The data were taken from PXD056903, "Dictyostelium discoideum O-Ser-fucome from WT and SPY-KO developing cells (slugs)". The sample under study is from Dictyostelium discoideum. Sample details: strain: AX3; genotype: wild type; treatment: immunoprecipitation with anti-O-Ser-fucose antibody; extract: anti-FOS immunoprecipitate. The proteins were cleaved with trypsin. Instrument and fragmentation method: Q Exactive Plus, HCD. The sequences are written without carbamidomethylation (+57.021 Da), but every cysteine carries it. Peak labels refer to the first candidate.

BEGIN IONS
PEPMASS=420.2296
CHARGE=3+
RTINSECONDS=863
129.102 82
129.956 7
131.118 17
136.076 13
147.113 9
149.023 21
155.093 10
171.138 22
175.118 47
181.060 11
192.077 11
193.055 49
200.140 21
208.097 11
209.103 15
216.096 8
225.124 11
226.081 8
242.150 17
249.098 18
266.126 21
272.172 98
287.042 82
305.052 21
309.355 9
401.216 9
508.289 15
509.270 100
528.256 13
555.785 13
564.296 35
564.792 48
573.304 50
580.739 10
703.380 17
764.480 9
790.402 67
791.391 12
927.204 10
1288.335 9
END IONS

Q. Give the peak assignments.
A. 175.118 is y1 | 225.124 is b2-NH3 | 242.150 is b2 | 272.172 is y2 | 401.216 is y3 | 509.270 is y9++ | 564.296 is y10-H2O++ | 564.792 is y10-NH3++ | 573.304 is y10++ | 703.380 is y6 | 790.402 is y7

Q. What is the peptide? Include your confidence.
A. IQNISSSKEPR
Probability correct: 99%

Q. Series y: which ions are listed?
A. y1, y2, y3, y6, y7, y9 and y10.